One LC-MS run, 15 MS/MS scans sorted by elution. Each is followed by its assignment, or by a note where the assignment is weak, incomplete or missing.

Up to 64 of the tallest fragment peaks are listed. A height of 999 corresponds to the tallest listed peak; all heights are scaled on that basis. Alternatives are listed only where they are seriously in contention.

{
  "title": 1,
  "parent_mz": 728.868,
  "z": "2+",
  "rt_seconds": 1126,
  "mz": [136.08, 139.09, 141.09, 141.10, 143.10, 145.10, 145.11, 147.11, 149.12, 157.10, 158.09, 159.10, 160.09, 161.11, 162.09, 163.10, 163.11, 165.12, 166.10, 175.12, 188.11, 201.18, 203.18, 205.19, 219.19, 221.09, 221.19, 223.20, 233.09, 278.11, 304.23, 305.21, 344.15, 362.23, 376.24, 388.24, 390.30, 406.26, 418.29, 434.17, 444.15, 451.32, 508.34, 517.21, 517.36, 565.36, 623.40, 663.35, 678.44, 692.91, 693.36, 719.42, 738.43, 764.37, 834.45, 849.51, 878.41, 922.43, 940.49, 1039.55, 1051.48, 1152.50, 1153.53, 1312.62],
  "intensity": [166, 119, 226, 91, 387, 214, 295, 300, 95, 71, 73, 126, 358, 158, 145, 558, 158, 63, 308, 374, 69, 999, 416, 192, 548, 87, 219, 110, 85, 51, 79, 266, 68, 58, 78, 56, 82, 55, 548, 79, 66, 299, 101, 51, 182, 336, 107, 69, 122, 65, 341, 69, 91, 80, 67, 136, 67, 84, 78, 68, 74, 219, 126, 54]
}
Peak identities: [(175.12, "y1 +R"), (693.36, "y7"), (922.43, "y9 +NN(deam)"), (1051.48, "y10 +E"), (406.26, "b1 +(itraq8)-T"), (764.37, "b4 +ENN(deam)"), (878.41, "b6 +GG"), (158.09, "y1-NH3"), (305.21, "whole tag")]
Interpretation: (itraq8)-TENN(deam)GGFASVR
Certainty: 0.75
Alternatives: nothing close

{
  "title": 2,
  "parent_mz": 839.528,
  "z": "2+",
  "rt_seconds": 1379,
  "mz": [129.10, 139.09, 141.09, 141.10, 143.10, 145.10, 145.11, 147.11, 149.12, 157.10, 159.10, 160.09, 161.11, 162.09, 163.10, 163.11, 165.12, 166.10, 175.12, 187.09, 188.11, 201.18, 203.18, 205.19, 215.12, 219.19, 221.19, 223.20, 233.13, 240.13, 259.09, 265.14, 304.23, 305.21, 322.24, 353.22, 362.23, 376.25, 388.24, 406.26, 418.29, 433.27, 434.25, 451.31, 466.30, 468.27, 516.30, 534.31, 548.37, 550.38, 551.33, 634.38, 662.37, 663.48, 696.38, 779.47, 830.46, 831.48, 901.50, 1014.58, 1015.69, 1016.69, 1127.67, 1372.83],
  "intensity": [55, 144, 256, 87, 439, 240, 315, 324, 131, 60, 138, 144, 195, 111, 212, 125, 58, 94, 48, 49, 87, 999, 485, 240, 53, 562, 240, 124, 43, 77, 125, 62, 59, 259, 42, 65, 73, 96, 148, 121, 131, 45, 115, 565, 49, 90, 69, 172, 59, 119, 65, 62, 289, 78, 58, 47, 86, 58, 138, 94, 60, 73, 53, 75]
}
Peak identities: [(451.31, "y1 +K(itraq8)"), (550.38, "y2 +V"), (406.26, "b1 +(itraq8)-T"), (534.31, "b2 +Q"), (662.37, "b3 +Q"), (830.46, "b5 +PA"), (901.50, "b6 +A"), (1014.58, "b7 +I"), (1127.67, "b8 +L"), (516.30, "b2-H2O"), (634.38, "a3"), (305.21, "whole tag")]
Interpretation: (itraq8)-TQQPAAILVK(itraq8) isolated at M+1
Certainty: 0.99
Alternatives: nothing close
Formula: C62[13C]14H133N19[15N]2O20
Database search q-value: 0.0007
Order taken from the database: P4-A5

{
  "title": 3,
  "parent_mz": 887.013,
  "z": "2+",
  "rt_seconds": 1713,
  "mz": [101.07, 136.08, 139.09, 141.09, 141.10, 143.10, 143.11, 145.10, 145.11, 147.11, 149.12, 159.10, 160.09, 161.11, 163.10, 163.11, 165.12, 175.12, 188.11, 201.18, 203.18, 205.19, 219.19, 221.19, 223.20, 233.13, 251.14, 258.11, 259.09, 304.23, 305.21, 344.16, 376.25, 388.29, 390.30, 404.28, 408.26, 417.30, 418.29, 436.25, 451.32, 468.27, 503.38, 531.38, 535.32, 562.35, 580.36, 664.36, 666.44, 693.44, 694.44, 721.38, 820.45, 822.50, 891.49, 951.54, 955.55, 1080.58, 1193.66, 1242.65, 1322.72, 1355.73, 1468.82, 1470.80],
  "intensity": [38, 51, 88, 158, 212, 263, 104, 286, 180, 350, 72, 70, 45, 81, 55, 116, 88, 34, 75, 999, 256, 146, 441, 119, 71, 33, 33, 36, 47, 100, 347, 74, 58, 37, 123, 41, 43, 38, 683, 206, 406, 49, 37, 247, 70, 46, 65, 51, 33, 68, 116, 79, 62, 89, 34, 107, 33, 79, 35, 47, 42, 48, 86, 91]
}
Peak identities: [(451.32, "y1 +K(itraq8)"), (580.36, "y2 +E"), (693.44, "y3 +L"), (1242.65, "y7"), (1355.73, "y8 +L"), (418.29, "b1 +(itraq8)-I"), (531.38, "b2 +L"), (694.44, "b3 +Y"), (822.50, "b4 +Q"), (951.54, "b5 +E"), (1080.58, "b6 +E"), (1193.66, "b7 +L"), (1322.72, "b8 +E"), (562.35, "y2-H2O"), (390.30, "a1"), (503.38, "a2"), (666.44, "a3"), (101.07, "imm(Q)"), (136.08, "imm(Y)"), (305.21, "whole tag")]
Interpretation: (itraq8)-ILYQEELEK(itraq8)
Certainty: 0.99
Alternatives: nothing close
Formula: C67[13C]14H133N17[15N]2O24
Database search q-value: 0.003
Order taken from the database: none

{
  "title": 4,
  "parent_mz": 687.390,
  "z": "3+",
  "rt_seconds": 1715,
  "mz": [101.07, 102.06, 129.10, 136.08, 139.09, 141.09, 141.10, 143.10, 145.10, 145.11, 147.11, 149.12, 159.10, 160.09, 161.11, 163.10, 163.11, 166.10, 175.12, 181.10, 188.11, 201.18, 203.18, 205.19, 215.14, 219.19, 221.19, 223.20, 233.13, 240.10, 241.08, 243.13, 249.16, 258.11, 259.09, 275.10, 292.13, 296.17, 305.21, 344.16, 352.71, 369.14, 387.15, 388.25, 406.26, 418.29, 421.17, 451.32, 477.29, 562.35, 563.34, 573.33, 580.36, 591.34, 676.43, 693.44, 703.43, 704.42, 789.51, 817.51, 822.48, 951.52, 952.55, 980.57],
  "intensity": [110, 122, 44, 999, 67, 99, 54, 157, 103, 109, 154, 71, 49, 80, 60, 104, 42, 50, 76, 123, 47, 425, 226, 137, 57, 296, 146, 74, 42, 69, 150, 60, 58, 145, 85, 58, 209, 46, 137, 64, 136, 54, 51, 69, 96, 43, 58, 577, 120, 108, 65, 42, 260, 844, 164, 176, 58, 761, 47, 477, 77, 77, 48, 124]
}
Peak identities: [(451.32, "y1 +K(itraq8)"), (580.36, "y2 +E"), (693.44, "y3 +L"), (822.48, "y4 +E"), (951.52, "y5 +E"), (406.26, "b1 +(itraq8)-T"), (477.29, "b2 +A"), (591.34, "b3 +N"), (704.42, "b4 +I"), (817.51, "b5 +L"), (980.57, "b6 +Y"), (562.35, "y2-H2O"), (573.33, "b3-H2O"), (563.34, "a3"), (676.43, "a4"), (789.51, "a5"), (215.14, "internal EL-CO"), (240.10, "internal QE-H2O"), (241.08, "internal EE-H2O"), (243.13, "internal EL"), (258.11, "internal QE"), (259.09, "internal EE"), (292.13, "internal YQ"), (421.17, "internal YQE"), (101.07, "imm(Q)"), (102.06, "imm(E)"), (136.08, "imm(Y)"), (305.21, "whole tag")]
Interpretation: (itraq8)-TANILYQEELEK(itraq8) isolated at M+1
Certainty: 0.99
Alternatives: nothing close
Formula: C78[13C]14H151N21[15N]2O29
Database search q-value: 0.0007
Order taken from the database: none

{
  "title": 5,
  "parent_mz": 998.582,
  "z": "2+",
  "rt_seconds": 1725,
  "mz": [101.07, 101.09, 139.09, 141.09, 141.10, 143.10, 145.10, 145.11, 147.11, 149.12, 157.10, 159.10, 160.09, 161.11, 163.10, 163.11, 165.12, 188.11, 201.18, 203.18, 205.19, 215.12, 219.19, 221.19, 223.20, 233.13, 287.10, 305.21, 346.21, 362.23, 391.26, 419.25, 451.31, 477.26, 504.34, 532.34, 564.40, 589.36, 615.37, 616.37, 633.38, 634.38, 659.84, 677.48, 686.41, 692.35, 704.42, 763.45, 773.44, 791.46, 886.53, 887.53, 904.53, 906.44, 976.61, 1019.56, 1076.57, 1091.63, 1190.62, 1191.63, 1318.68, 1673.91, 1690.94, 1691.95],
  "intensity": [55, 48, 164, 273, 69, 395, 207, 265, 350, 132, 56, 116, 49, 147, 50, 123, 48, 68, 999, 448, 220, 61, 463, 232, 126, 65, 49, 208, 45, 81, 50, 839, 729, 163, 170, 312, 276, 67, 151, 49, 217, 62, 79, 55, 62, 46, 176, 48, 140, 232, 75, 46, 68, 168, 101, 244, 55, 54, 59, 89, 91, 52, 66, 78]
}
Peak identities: [(451.31, "y1 +K(itraq8)"), (564.40, "y2 +L"), (677.48, "y3 +I"), (976.61, "y6 +GNQ"), (1091.63, "y7 +D"), (419.25, "b1 +(itraq8)-N"), (532.34, "b2 +L"), (633.38, "b3 +T"), (704.42, "b4 +A"), (791.46, "b5 +S"), (904.53, "b6 +I"), (1019.56, "b7 +D"), (1076.57, "b8 +G"), (1190.62, "b9 +N"), (1318.68, "b10 +Q"), (615.37, "b3-H2O"), (686.41, "b4-H2O"), (773.44, "b5-H2O"), (886.53, "b6-H2O"), (391.26, "a1"), (504.34, "a2"), (763.45, "a5"), (287.10, "internal DGN"), (101.07, "imm(Q)"), (305.21, "whole tag"), (1191.63, "b9 iso1")]
Interpretation: (itraq8)-NLTASIDGNQILK(itraq8) isolated at M+1
Certainty: 0.99
Alternatives: nothing close
Formula: C73[13C]14H151N23[15N]2O27
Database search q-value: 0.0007
Order taken from the database: none

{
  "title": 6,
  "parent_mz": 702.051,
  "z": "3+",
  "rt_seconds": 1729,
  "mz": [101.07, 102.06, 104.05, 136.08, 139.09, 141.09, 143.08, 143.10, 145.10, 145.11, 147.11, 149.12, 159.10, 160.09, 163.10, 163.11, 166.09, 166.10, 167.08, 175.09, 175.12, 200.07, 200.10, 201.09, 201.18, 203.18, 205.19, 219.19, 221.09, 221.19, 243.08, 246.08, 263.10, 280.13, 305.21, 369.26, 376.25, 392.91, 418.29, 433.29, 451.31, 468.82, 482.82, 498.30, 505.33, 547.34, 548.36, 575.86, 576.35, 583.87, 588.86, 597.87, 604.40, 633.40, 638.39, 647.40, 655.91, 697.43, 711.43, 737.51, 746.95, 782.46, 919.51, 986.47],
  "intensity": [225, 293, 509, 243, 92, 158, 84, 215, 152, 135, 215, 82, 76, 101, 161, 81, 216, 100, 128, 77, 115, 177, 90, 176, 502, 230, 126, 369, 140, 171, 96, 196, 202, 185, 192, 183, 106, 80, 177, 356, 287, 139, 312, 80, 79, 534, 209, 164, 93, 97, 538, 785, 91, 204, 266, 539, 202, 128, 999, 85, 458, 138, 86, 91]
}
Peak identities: [(166.09, "y1 +F"), (280.13, "y2 +N"), (737.51, "b1 +(itraq8)-K(itraq8)"), (369.26, "b1++"), (433.29, "b2++ +Q"), (482.82, "b3++ +V"), (547.34, "b4++ +E"), (597.87, "b5++ +T"), (647.40, "b6++ +V"), (711.43, "b7++ +Q"), (746.95, "b8++ +A"), (782.46, "b9++ +A"), (263.10, "y2-NH3"), (588.86, "b5-H2O++"), (638.39, "b6-H2O++"), (143.08, "internal AA"), (200.10, "internal QA"), (201.09, "internal AE"), (101.07, "imm(Q)"), (102.06, "imm(E)"), (104.05, "imm(M)"), (305.21, "whole tag")]
Interpretation: (itraq8)-K(itraq8)QVETVQAAEMNF isolated at M+1
Certainty: 0.99
Alternatives: nothing close
Formula: C78[13C]14H151N23[15N]2O28S
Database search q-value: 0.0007
Order taken from the database: E10-M11

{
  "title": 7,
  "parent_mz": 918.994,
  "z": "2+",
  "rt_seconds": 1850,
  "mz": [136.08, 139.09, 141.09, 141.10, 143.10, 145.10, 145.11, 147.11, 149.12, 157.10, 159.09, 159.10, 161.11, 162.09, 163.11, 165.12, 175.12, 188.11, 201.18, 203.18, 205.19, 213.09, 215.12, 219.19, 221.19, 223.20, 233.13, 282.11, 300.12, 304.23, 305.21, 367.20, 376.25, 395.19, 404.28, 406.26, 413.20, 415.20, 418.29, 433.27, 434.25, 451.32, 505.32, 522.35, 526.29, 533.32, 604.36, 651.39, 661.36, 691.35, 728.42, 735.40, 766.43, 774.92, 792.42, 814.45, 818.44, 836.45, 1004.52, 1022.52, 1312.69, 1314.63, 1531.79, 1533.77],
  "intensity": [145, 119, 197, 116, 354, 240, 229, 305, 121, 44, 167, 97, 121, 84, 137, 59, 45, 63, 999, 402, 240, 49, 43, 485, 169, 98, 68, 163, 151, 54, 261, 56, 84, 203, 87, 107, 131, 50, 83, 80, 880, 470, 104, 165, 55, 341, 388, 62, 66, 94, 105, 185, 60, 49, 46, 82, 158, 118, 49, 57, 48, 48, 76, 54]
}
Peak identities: [(451.32, "y1 +K(itraq8)"), (522.35, "y2 +A"), (651.39, "y3 +E"), (814.45, "y4 +Y"), (434.25, "b1 +(itraq8)-E"), (533.32, "b2 +V"), (604.36, "b3 +A"), (735.40, "b4 +M"), (836.45, "b5 +T"), (1022.52, "b6 +W"), (1314.63, "b8 +YE"), (818.44, "b5-H2O"), (1004.52, "b6-H2O"), (406.26, "a1"), (505.32, "a2"), (136.08, "imm(Y)"), (159.09, "imm(W)"), (305.21, "whole tag")]
Interpretation: (itraq8)-EVAMTWYEAK(itraq8) isolated at M+1
Certainty: 0.99
Alternatives: nothing close
Formula: C70[13C]14H130N18[15N]2O23S
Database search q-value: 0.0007
Order taken from the database: none

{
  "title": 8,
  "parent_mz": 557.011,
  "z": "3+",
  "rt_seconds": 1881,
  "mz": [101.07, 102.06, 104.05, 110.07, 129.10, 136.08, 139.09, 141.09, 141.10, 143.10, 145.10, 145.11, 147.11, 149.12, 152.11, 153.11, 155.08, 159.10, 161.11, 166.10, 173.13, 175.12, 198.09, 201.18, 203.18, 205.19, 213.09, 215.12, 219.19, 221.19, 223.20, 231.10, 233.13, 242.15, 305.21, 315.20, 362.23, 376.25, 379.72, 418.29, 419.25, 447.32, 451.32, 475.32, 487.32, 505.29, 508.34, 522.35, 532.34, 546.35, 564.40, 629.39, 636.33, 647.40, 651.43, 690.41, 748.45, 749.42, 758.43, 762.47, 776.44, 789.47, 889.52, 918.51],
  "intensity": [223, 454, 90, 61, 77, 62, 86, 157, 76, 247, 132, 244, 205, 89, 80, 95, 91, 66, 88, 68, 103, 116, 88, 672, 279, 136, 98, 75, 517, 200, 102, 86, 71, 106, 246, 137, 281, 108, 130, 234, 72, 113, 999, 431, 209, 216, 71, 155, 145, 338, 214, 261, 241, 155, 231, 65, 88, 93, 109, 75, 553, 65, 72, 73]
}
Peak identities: [(451.32, "y1 +K(itraq8)"), (564.40, "y2 +L"), (651.43, "y3 +S"), (362.23, "b1 +(itraq8)-G"), (475.32, "b2 +L"), (546.35, "b3 +A"), (647.40, "b4 +T"), (776.44, "b5 +E"), (889.52, "b6 +I"), (762.47, "y4-NH3"), (629.39, "b4-H2O"), (758.43, "b5-H2O"), (447.32, "a2"), (748.45, "a5"), (101.07, "imm(Q)"), (102.06, "imm(E)"), (305.21, "whole tag")]
Interpretation: (itraq8)-GLATEIQSLK(itraq8) isolated at M+1
Certainty: 0.99
Alternatives: nothing close
Formula: C60[13C]14H130N18[15N]2O22
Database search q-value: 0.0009
Order taken from the database: none

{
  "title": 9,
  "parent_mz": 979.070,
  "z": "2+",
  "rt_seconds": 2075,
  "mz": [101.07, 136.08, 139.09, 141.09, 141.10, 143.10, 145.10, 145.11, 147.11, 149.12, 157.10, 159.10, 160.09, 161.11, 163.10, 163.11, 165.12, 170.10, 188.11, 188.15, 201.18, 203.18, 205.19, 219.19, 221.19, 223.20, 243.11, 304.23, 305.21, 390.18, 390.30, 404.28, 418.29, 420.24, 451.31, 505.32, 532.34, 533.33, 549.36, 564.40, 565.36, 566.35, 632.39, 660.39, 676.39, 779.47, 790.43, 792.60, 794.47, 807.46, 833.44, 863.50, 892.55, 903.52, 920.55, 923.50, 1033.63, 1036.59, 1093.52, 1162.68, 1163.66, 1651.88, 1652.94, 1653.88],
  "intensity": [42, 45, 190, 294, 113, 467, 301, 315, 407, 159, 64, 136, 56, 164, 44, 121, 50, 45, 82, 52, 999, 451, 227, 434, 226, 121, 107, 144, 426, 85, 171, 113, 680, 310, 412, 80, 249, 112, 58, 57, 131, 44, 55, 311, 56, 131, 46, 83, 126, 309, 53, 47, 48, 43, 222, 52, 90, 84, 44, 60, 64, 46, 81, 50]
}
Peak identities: [(451.31, "y1 +K(itraq8)"), (565.36, "y2 +N"), (794.47, "y4 +TQ"), (923.50, "y5 +E"), (1036.59, "y6 +L"), (418.29, "b1 +(itraq8)-I"), (532.34, "b2 +N"), (660.39, "b3 +Q"), (807.46, "b4 +F"), (920.55, "b5 +I"), (1033.63, "b6 +L"), (1162.68, "b7 +E"), (676.39, "y3-NH3"), (790.43, "b4-NH3"), (903.52, "b5-NH3"), (390.30, "a1"), (632.39, "a3"), (779.47, "a4"), (892.55, "a5"), (390.18, "internal NQF"), (101.07, "imm(Q)"), (305.21, "whole tag")]
Interpretation: (itraq8)-INQFILETQNK(itraq8) isolated at M+1
Certainty: 0.99
Alternatives: nothing close
Formula: C74[13C]14H146N22[15N]2O25
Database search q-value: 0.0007
Order taken from the database: T8-Q9

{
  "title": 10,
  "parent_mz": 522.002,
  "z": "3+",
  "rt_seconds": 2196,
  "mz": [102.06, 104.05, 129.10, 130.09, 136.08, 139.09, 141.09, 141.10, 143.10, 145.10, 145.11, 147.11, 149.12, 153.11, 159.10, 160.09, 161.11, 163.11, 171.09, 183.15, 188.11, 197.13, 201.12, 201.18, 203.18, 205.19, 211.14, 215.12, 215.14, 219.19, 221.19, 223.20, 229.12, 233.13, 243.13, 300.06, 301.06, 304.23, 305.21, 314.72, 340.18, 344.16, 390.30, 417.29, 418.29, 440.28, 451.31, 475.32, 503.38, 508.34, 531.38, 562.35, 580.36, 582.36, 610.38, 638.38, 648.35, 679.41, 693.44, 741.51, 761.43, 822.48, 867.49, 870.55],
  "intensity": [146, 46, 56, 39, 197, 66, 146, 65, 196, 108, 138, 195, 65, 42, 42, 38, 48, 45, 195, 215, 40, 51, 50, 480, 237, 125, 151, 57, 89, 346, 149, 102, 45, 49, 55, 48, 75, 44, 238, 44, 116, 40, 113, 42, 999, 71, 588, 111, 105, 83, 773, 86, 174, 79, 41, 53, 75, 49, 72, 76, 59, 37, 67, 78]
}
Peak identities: [(451.31, "y1 +K(itraq8)"), (693.44, "y3 +EL"), (822.48, "y4 +E"), (418.29, "b1 +(itraq8)-L"), (741.51, "b4 +PIL"), (870.55, "b5 +E"), (390.30, "a1"), (102.06, "imm(E)"), (305.21, "whole tag")]
Interpretation: (itraq8)-LPILEELK(itraq8) isolated at M+1
Certainty: 0.40
Alternatives: (itraq8)-IPILEELK(itraq8) isolated at M+1 [0.40]; (itraq8)-LPILELEK(itraq8) isolated at M+1 [0.10]

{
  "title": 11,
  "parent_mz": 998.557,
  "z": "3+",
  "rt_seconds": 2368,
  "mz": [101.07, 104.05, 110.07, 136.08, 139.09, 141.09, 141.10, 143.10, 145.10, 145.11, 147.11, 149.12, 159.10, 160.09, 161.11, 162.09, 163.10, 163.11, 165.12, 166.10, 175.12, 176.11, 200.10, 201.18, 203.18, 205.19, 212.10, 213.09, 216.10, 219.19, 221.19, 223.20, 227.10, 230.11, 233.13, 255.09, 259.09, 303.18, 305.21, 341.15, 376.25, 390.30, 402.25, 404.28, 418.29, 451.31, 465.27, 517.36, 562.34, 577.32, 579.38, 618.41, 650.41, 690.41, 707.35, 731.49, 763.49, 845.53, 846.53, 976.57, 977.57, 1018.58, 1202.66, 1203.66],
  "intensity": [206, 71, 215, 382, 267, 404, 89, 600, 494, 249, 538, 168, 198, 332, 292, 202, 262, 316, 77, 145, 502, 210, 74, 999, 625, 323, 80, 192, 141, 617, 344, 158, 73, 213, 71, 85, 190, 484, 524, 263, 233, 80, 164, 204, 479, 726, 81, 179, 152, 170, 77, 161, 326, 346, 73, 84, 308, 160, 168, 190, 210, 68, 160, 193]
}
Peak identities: [(451.31, "y1 +K(itraq8)"), (579.38, "y2 +Q"), (650.41, "y3 +A"), (763.49, "y4 +L"), (418.29, "b1 +(itraq8)-L"), (517.36, "b2 +V"), (618.41, "b3 +T"), (731.49, "b4 +I"), (845.53, "b5 +N"), (976.57, "b6 +M"), (1202.66, "b8 +PE"), (562.34, "y2-NH3"), (390.30, "a1"), (101.07, "imm(Q)"), (104.05, "imm(M)"), (305.21, "whole tag"), (846.53, "b5 iso1"), (977.57, "b6 iso1"), (1203.66, "b8 iso1")]
Interpretation: (itraq8)-LVTINMPEPDQLTQTEILAQK(itraq8) isolated at M+3
Certainty: 0.65
Alternatives: (itraq8)-LVTINMPEPDQ(deam)LTQTEILAQK(itraq8) isolated at M+2 [0.10]; (itraq8)-LVTIN(deam)MPEPDQLTQTEILAQK(itraq8) isolated at M+2 [0.10]; (itraq8)-LVTINMPEPDQLTQ(deam)TEILAQK(itraq8) isolated at M+2 [0.10]
The 1 Da shift has two readings: isotope or deamidation.

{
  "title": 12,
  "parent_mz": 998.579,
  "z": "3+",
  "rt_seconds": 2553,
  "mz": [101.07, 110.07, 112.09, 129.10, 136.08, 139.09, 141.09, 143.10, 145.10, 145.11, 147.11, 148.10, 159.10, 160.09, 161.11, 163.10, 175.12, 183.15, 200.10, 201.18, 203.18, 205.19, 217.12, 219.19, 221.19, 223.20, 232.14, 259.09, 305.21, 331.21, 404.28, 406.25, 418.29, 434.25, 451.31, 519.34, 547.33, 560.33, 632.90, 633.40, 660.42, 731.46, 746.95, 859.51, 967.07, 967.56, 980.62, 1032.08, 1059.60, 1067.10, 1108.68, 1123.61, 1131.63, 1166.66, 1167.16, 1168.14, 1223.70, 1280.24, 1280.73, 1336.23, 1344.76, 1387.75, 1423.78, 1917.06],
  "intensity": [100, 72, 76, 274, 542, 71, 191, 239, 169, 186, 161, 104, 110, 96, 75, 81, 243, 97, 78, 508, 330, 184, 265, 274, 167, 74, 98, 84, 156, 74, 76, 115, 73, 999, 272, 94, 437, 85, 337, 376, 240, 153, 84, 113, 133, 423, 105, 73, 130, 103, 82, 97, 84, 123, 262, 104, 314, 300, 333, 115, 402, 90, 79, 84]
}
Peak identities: [(175.12, "y1 +R"), (232.14, "y2 +G"), (331.21, "y3 +V"), (980.62, "y9"), (1108.68, "y10 +Q"), (632.90, "y11++ +R"), (746.95, "y13++ +ID"), (967.07, "y17++"), (1067.10, "y19++ +AE"), (1166.66, "y21++ +AQ"), (434.25, "b1 +(itraq8)-E"), (547.33, "b2 +I"), (660.42, "b3 +L"), (731.46, "b4 +A"), (859.51, "b5 +Q"), (1059.60, "b7 +AE"), (406.25, "a1"), (519.34, "a2"), (101.07, "imm(Q)"), (112.09, "imm(R-NH3)"), (633.40, "y11++ iso1"), (967.56, "y17++ iso1"), (1167.16, "y21++ iso1")]
Interpretation: (itraq8)-EILAQAEPITEIDRQPVNILLVGR isolated at M+2
Certainty: 0.99
Alternatives: nothing close
Formula: C126[13C]7H227N36[15N]O40
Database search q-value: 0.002
Order taken from the database: A6-E7, P8-E11, I12-D13, P16-L21

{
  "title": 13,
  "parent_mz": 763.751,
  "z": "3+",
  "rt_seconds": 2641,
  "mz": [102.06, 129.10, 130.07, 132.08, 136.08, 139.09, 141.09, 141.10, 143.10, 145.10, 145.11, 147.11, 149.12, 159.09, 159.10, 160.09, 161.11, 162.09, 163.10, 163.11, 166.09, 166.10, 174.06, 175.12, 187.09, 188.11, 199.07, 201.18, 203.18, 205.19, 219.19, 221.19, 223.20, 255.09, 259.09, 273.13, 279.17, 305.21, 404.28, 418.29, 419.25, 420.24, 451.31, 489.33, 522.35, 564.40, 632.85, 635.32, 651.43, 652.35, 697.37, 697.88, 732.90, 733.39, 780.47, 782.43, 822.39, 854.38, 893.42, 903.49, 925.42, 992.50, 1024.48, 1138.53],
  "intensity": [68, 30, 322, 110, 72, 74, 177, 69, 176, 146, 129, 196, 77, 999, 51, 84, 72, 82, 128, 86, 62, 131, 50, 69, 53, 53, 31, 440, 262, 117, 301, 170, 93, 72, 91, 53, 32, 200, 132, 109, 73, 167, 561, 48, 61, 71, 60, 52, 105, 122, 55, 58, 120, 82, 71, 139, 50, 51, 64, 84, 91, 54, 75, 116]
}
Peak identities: none
Interpretation: not identified

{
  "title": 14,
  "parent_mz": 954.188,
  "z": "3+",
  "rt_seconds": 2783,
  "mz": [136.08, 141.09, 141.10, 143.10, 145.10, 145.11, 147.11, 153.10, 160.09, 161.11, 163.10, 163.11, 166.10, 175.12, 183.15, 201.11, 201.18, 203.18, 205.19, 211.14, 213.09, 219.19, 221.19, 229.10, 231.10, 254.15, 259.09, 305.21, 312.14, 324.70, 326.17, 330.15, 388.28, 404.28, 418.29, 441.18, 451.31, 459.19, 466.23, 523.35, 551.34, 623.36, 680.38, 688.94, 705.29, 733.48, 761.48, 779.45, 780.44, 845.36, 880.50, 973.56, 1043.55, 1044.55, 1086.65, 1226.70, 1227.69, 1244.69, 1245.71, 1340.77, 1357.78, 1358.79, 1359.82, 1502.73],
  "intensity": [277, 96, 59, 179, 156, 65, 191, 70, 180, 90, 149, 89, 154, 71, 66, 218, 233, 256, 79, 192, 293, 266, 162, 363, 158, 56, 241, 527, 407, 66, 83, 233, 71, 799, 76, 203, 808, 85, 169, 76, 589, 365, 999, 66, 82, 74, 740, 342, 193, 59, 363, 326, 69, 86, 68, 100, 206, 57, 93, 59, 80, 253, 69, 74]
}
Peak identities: [(451.31, "y1 +K(itraq8)"), (623.36, "y3 +GD"), (680.38, "y4 +G"), (779.45, "y5 +V"), (880.50, "y6 +T"), (1043.55, "y7 +Y"), (404.28, "b1 +(itraq8)-V"), (551.34, "b2 +F"), (761.48, "b4 +PL"), (973.56, "b6 +PD"), (1086.65, "b7 +L"), (1244.69, "b9 +GT"), (1357.78, "b10 +L"), (1226.70, "b9-H2O"), (523.35, "a2"), (733.48, "a4"), (183.15, "internal PL-CO"), (201.11, "internal PM-CO"), (211.14, "internal PL"), (213.09, "internal PD"), (229.10, "internal PM"), (231.10, "internal TE"), (312.14, "internal PMT-H2O"), (326.17, "internal LPD"), (330.15, "internal PMT"), (459.19, "internal PMTE"), (136.08, "imm(Y)"), (305.21, "whole tag"), (1044.55, "y7 iso1"), (1227.69, "b9-H2O iso1"), (1358.79, "b10 iso1")]
Interpretation: (itraq8)-VFPLPDLGTLPMTEYTVGGDK(itraq8) isolated at M+2
Certainty: 0.99
Alternatives: nothing close
Formula: C117[13C]14H208N28[15N]2O38S
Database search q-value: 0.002
Order taken from the database: P3-L4, P5-D6, G8-T9, P11-E14, G19-D20

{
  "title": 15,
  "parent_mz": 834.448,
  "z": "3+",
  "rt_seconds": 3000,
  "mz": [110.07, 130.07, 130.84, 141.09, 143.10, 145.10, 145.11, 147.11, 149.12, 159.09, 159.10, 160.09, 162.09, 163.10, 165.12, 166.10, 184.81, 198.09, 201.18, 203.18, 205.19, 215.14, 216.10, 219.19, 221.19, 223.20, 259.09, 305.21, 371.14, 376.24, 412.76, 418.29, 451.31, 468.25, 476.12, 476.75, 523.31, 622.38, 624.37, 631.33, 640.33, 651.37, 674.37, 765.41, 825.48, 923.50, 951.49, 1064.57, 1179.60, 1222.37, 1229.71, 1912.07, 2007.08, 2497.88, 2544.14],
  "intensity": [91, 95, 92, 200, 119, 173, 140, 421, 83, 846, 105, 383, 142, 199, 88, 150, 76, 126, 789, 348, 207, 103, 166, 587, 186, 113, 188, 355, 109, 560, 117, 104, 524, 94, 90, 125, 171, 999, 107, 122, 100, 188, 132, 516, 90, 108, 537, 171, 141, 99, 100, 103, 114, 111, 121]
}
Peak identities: [(451.31, "y1 +K(itraq8)"), (622.38, "y3 +GN"), (376.24, "b1 +(itraq8)-A"), (651.37, "b3 +FQ"), (765.41, "b4 +N"), (951.49, "b5 +W"), (1064.57, "b6 +I"), (1179.60, "b7 +N(deam)"), (923.50, "a5"), (159.09, "imm(W)"), (305.21, "whole tag")]
Interpretation: (itraq8)-AFQNWIN(deam)TIEENIGNK(itraq8) isolated at M+1
Certainty: 0.70
Alternatives: (itraq8)-AFQNWINTIEENIGNK(itraq8) isolated at M+2 [0.15]; (itraq8)-AFQNWINTIEEN(deam)IGNK(itraq8) isolated at M+1 [0.05]
The 1 Da shift has two readings: isotope or deamidation.

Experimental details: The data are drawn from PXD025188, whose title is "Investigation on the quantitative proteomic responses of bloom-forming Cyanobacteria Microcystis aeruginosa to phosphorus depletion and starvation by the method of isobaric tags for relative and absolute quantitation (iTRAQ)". Sampled organism(s): Microcystis aeruginosa. Digestion of the proteins employed trypsin. Fragmentation: HCD; instrument: Q Exactive HF.